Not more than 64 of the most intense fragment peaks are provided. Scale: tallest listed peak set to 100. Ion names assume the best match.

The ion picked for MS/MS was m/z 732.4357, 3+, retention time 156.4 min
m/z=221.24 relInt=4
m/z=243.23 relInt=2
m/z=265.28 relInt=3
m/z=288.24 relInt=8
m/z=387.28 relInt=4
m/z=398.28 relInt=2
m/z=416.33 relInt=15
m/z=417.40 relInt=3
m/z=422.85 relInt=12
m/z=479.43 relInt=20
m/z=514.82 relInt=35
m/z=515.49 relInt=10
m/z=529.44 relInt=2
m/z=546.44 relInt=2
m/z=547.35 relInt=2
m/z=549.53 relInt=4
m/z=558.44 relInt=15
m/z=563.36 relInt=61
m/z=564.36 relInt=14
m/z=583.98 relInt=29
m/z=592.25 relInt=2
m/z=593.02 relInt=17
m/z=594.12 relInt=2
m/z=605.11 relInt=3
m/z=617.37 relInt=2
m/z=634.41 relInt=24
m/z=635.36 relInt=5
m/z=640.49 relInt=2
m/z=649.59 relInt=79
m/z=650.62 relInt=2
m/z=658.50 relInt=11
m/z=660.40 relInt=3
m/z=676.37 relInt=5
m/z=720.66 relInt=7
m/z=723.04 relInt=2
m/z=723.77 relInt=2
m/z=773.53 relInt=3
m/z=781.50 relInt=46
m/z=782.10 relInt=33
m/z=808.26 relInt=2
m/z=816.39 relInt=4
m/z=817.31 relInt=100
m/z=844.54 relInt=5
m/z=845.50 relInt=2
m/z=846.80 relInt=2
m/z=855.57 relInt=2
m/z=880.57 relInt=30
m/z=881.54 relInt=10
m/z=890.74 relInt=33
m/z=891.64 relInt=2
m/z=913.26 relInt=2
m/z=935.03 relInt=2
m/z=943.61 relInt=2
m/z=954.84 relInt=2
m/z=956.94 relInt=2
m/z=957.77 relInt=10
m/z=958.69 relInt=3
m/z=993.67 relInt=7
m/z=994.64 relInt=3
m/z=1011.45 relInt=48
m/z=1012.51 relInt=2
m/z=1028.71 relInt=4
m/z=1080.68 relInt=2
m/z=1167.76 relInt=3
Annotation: 288.24 -> y2, 416.33 -> y3, 563.36 -> y4, 634.41 -> y5, 880.57 -> y7, 993.67 -> y8, 1080.68 -> y9, 1167.76 -> y10, 676.37 -> y12^2, 660.40 -> b3, 773.53 -> b4, 844.54 -> b5, 422.85 -> b5^2, 957.77 -> b6, 479.43 -> b6^2, 1028.71 -> b7, 514.82 -> b7^2, 558.44 -> b8^2, 658.50 -> b10^2, 781.50 -> b12^2, 817.31 -> b13^2, 890.74 -> b14^2, 1011.45 -> b16^2, 546.44 -> y4-NH3, 549.53 -> b8-H2O^2, 593.02 -> b9-H2O^2, 649.59 -> b10-H2O^2, 723.04 -> b11-H2O^2, 417.40 -> y3 iso1, 564.36 -> y4 iso1, 635.36 -> y5 iso1, 845.50 -> b5 iso1, 881.54 -> y7 iso1, 958.69 -> b6 iso1, 994.64 -> y8 iso1
Plausible peptides:
1. [+304.2071]-NQLLAIASSLFVAFQLR 0.99
Precursor mass error: +2.5 ppm
Share of listed intensity explained: 83%
Protein match: Propionyl-CoA carboxylase alpha chain, mitochondrial (PCCA, P05165)

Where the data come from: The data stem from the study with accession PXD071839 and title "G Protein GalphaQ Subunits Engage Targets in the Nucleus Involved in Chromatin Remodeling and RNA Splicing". Sample from Homo sapiens. The sample: strain: HEK293A; material: cells; extract: streptavidin pulldown of biotinylated proteins; multiplexed conditions: Galphaq(Q209L)-TurboID, Galphaq(wild type)-TurboID, TurboID-CaaX control. The protein sample was treated with trypsin for digestion. Instrument: Orbitrap Fusion (fragmentation by CID). Fragment tolerance: 0.5 m/z.